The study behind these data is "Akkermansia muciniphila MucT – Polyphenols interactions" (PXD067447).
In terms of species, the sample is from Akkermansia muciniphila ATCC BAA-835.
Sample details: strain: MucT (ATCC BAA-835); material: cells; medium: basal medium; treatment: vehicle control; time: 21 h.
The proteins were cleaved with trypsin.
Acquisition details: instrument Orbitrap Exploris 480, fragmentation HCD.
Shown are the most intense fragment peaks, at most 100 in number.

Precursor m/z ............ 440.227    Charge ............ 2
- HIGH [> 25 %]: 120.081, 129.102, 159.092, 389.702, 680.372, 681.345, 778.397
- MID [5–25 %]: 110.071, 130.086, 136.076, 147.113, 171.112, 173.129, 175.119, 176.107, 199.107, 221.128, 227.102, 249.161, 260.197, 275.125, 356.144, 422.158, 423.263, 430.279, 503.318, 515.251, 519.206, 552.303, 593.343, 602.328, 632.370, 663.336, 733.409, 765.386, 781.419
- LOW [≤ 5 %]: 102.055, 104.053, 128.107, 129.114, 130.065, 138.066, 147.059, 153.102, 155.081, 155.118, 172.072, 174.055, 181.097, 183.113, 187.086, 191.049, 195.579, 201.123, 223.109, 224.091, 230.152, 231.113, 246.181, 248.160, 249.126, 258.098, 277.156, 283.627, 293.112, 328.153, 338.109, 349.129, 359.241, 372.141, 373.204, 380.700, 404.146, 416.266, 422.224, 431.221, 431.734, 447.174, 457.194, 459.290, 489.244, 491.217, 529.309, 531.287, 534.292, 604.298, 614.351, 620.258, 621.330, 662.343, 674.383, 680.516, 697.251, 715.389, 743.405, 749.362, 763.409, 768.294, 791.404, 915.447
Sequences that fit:
* TPEEYLK, probability 99%
Calculated mass: 878.4385 Da; Matched intensity: 43%; Backbone bonds with an ion: 6 of 6; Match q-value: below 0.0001; Organism: Akkermansia muciniphila; Measured neutral mass: 878.439 Da
Peak labels: 102.055 = Imm-E | 129.102 = y1-H2O | 130.086 = y1-NH3 | 136.076 = Imm-Y | 147.113 = y1 | 171.112 = a2 | 181.097 = b2-H2O | 199.107 = b2 | 260.197 = y2 | 328.153 = b3 | 356.144 = int(PEE) | 380.700 = y6-H2O++ | 389.702 = y6++ | 404.146 = int(EEY-H2O) | 422.158 = int(EEY) | 423.263 = y3 | 431.221 = precursor-H2O++ | 457.194 = b4 | 519.206 = int(PEEY) | 534.292 = y4-H2O | 552.303 = y4 | 620.258 = b5 | 663.336 = y5-H2O | 681.345 = y5 | 778.397 = y6
Probably co-isolated: VTSYAALR, 2+, precursor 440.75. Ions: 175.119 = y1 | 201.123 = b2 | 359.241 = y3 | 430.279 = y4 | 593.343 = y5 | 680.372 = y6 | 781.419 = y7